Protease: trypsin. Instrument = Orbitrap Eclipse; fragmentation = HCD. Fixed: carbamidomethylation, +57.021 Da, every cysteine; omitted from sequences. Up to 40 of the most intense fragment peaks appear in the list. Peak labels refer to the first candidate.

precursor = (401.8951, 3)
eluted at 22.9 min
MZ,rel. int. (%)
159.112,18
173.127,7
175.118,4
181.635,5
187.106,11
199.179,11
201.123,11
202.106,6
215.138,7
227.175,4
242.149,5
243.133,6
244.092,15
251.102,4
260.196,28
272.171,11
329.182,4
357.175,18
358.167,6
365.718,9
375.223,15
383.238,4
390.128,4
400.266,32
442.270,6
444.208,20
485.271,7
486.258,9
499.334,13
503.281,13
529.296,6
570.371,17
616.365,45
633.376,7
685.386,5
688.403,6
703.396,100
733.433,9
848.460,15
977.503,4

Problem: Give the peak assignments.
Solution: 400.266 is y3 +PRK; 499.334 is y4 +V; 570.371 is y5 +A; 733.433 is y6 +Y; 848.460 is y7 +D; 977.503 is y8 +E; 227.175 is b2 +IL; 383.238 is y3-NH3; 199.179 is a2

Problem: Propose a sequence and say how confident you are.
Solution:
1) ILEDYAVPRK: 99%

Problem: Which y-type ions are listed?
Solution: y3, y4, y5, y6, y7 and y8.

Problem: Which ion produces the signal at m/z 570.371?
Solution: For m/z 570.371, the assignment is y5: the last 5 residues (AVPRK), charge 1+.